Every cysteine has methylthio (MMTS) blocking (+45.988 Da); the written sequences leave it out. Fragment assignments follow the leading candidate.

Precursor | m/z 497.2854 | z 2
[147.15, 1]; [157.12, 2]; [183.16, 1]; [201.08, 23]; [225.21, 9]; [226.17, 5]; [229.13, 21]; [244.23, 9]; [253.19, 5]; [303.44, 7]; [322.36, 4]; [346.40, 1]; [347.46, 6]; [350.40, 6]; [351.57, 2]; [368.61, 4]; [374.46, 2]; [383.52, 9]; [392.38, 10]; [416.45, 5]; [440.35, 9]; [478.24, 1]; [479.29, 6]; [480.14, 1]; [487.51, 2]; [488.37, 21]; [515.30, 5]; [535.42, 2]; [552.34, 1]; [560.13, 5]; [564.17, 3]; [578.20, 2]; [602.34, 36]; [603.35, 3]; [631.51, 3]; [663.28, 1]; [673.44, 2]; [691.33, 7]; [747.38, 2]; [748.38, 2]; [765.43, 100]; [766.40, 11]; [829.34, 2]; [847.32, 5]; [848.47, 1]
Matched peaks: y(1) +K (147.15); y(3) +GV (303.44); y(4) +L (416.45); y(5) +V (515.30); y(6) +S (602.34); y(7) +Y (765.43); y(7)++ (383.52); b(2) +DL (229.13); b(3) +Y (392.38); b(4) +S (479.29); b(6) +VL (691.33); b(8) +GV (847.32); b(5)-H2O (560.13); b(8)-H2O (829.34); a(2) (201.08); prec-H2O++ (488.37); b(4) iso1 (480.14); y(6) iso1 (603.35); y(7) iso1 (766.40); b(8) iso1 (848.47)
Top hit: DLYSVLGVK (0.99)
Calculated mass: 992.5542 Da; Share of listed intensity explained: 77%; Species: Bemisia tabaci

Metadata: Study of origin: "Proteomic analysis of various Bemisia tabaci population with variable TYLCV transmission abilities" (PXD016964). The origin of the sample is Bemisia tabaci. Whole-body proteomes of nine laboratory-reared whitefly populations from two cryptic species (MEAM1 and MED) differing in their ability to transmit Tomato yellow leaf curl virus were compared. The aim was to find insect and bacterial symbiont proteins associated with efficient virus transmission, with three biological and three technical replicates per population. Experimental condition: material: whole adult insects; medium: cotton seedlings. Proteins were digested with trypsin. The data come from LTQ Orbitrap Velos. Low-resolution MS/MS; allow 0.5 m/z on fragment masses.